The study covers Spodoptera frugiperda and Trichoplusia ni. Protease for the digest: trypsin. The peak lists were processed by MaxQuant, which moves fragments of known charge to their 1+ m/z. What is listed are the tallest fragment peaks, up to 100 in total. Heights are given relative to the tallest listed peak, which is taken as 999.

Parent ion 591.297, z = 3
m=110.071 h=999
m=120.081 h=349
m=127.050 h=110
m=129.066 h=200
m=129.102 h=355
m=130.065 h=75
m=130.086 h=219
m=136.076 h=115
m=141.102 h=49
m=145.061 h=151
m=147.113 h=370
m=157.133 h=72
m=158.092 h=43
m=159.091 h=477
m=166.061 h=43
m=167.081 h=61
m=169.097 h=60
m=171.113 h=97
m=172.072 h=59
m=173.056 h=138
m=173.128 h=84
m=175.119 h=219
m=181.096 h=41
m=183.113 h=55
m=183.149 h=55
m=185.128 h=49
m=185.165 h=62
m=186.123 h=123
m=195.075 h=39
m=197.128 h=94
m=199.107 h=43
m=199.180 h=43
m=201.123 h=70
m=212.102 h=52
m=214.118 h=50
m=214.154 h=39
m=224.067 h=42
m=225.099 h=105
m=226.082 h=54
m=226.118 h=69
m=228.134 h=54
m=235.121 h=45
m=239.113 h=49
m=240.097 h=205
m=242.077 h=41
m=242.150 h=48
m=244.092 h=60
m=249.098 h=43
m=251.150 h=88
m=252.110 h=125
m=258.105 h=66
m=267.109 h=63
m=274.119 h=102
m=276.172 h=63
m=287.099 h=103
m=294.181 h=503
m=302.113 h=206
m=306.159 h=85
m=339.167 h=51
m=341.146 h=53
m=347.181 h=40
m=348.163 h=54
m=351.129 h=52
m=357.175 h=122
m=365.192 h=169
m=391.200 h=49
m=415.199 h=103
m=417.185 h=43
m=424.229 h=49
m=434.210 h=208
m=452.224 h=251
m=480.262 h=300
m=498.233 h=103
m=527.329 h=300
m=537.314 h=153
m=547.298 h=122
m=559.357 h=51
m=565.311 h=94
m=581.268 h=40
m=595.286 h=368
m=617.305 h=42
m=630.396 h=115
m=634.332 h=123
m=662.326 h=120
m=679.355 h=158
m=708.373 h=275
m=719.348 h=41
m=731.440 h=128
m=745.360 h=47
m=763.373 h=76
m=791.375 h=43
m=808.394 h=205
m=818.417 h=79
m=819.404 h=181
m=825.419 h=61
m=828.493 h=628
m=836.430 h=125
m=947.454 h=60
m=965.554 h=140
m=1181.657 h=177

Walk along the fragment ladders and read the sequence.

From precursor m/z 591.297 and charge 3+, the neutral mass comes to 1770.869 Da.

y ions in order from the C-terminus, measured from water plus a proton (19.018):
y1 147.113: +128.095 = K
y2 294.181: +147.068 = F
y3 480.262: +186.081 = W
y4 595.286: +115.024 = D
y5 708.373: +113.087 = L/I
y6 836.430: +128.057 = Q
From the final y ion to the full peptide (MH+): 935.45 = residues not identified by this step

From a start of one proton (1.007), the b ions read from the N-terminal end:
b2 228.134: +227.127 = perhaps A + R, or L/I + N, or Q + V (order unknown)
b3 365.192: +137.058 = H
b4 452.224: +87.032 = S
b5 565.311: +113.087 = L/I
b6 679.355: +114.044 = N
b7 808.394: +129.039 = E

From b 808.394, y 836.430 and the neutral mass: 128.06 = Q

Partial sequence: (227.127 Da)HSLNEQQLDWFK. L stands for leucine or isoleucine, which have the same mass.

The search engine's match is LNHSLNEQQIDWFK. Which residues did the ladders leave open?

227.127 Da is LN, whose residues add up to 227.127.
Total: 1770.869 Da calculated, 1770.869 Da from the precursor.

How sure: near certain, 99%
Peaks accounted for: 110.071 = Imm-H; 120.081 = Imm-F; 129.102 = y1-H2O; 130.086 = y1-NH3; 147.113 = y1; 159.091 = Imm-W; 173.128 = int SL-CO; 183.113 = int SL-H2O; 201.123 = int SL; 214.154 = int QI-CO; 225.099 = int HS; 226.082 = int NE-H2O; 228.134 = b2; 242.150 = int QI; 244.092 = int NE; 252.110 = int NH; 274.119 = int DW-CO; 276.172 = y2-H2O; 294.181 = y2; 302.113 = int DW; 339.167 = int LNE-H2O; 347.181 = b3-H2O; 348.163 = b3-NH3; 357.175 = int LNE; 365.192 = b3; 415.199 = int IDW; 424.229 = a4; 434.210 = b4-H2O; 452.224 = b4; 480.262 = y3; 537.314 = a5; 547.298 = b5-H2O; 565.311 = b5; 595.286 = y4; 662.326 = b6-NH3; 679.355 = b6; 708.373 = y5; 791.375 = b7-NH3; 808.394 = b7; 818.417 = y6-H2O; 819.404 = y6-NH3; 836.430 = y6; 947.454 = y7-NH3